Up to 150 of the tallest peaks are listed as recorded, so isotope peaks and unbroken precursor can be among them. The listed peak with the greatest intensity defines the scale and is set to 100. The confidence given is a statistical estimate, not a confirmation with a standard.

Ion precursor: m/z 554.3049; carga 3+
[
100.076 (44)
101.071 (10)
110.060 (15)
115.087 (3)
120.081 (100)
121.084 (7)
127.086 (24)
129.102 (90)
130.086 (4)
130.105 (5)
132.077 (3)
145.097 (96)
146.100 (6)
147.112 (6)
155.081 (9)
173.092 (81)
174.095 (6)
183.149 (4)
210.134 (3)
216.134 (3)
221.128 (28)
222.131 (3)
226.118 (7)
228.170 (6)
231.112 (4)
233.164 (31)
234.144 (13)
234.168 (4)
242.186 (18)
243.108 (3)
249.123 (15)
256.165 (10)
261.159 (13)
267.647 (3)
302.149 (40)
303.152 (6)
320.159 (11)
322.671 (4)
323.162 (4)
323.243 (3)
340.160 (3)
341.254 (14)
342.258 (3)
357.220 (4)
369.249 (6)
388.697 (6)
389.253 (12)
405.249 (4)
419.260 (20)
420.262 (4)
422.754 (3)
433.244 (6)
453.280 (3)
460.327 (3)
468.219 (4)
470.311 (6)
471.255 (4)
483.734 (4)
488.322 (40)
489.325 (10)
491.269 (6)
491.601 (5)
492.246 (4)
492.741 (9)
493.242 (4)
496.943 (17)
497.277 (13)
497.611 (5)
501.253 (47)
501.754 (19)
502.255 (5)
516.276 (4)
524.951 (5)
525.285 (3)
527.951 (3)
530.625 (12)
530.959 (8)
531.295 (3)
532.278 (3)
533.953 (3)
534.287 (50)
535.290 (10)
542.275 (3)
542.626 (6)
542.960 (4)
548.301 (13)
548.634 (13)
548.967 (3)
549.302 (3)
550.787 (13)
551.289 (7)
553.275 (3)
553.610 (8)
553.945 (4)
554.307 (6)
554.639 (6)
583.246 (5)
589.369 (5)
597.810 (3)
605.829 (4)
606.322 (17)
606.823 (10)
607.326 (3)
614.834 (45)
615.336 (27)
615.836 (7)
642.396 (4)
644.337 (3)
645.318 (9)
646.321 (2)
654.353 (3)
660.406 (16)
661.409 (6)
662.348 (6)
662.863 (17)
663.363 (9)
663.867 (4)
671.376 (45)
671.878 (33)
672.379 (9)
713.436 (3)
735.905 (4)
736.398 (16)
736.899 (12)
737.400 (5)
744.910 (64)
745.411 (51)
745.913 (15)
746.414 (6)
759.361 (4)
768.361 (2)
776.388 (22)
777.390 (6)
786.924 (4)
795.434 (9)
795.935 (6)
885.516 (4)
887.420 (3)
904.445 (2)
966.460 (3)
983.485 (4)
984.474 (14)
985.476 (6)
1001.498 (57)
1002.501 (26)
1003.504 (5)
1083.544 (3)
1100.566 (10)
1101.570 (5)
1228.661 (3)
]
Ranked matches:
  ATFIKVPQNQN(+0.98)GKSK [99%]
Theoretical neutral mass: 1659.8944 Da
Error: -0.9 ppm
Bond coverage: 13 of 14
From protein: Nucleolin (NCL, P19338)
Residues: 509-523
Organism: Homo sapiens
Neutral mass: 1659.893 Da
Residues whose order the peaks leave open: G12-K13
Annotation: Q immonium (101.07); F immonium (120.08); F immonium isotope (121.08); y1-H2O (129.10); y1-NH3 (130.09); y1-H2O isotope (130.11); a2 (145.10); a2 isotope (146.10); y1 (147.11); b2-H2O (155.08); b2 (173.09); b2 isotope (174.10); y4 2+ (210.13); y2-H2O (216.13); int(TF-CO) (221.13); int(TF-CO) isotope (222.13); int(PQ) (226.12); int(KV) (228.17); int(TF-H2O) (231.11); int(FI-CO) (233.16); y2 (234.14); int(FI-CO) isotope (234.17); int(IK) (242.19); int(QN) (243.11); int(TF) (249.12); int(FI) (261.16); y5 2+ (267.65); b3-H2O (302.15); b3-H2O isotope (303.15); b3 (320.16); y6-H2O 2+ (322.67); y6-NH3 2+ (323.16); int(PQN) (340.16); int(IKV) (341.25); int(IKV) isotope (342.26); y7 2+ (388.70); int(FIK) (389.25); a4 (405.25); y4 (419.26); y4 isotope (420.26); b4 (433.24); int(KVPQ) (453.28); int(PQNQ) (468.22); int(FIKV) (488.32); int(FIKV) isotope (489.33); y9-H2O 2+ (492.25); y9-NH3 2+ (492.74); y9-NH3 2+ isotope (493.24); y13 3+ (496.94); y13 3+ isotope (497.28); y13 3+ 2nd isotope (497.61); y9 2+ (501.25); y9 2+ isotope (501.75); y9 2+ 2nd isotope (502.26); y5-H2O (516.28); y14 3+ (530.63); y14 3+ isotope (530.96); y14 3+ 2nd isotope (531.30); y5 (534.29); y5 isotope (535.29); y10-NH3 2+ (542.28); prec-H2O 3+ (548.30); prec-H2O 3+ isotope (548.63); prec-H2O 3+ 2nd isotope (548.97); prec-H2O 3+ 3rd isotope (549.30); y10 2+ (550.79); y10 2+ isotope (551.29); prec 3+ (554.31); prec 3+ isotope (554.64); int(PQNQN(+0.98)) (583.25); y11-H2O 2+ (605.83); y11-NH3 2+ (606.32); y11-NH3 2+ isotope (606.82); y11-NH3 2+ 2nd isotope (607.33); y11 2+ (614.83); y11 2+ isotope (615.34); y11 2+ 2nd isotope (615.84); b6-H2O (642.40); y6-H2O (644.34); y6-NH3 (645.32); y6-NH3 isotope (646.32); b6 (660.41); b6 isotope (661.41); y6 (662.35); y12-NH3 2+ (662.86); y12-NH3 2+ isotope (663.36); y12-NH3 2+ 2nd isotope (663.87); y12 2+ (671.38); y12 2+ isotope (671.88); y12 2+ 2nd isotope (672.38); y13-H2O 2+ (735.91); y13-NH3 2+ (736.40); y13-NH3 2+ isotope (736.90); y13-NH3 2+ 2nd isotope (737.40); y13 2+ (744.91); y13 2+ isotope (745.41); y13 2+ 2nd isotope (745.91); y13 2+ 3rd isotope (746.41); y7-NH3 (759.36); y7 (776.39); y7 isotope (777.39); y14-NH3 2+ (786.92); y14 2+ (795.43); y14 2+ isotope (795.94); b8 (885.52); y8-NH3 (887.42); y8 (904.45); y9-H2O (983.49); y9-NH3 (984.47); y9-NH3 isotope (985.48); y9 (1001.50); y9 isotope (1002.50); y9 2nd isotope (1003.50); y10-NH3 (1083.54); y10 (1100.57); y10 isotope (1101.57); y11 (1228.66)

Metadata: Sample organism: Homo sapiens. Proteins were proteolysed with trypsin. These are HCD spectra.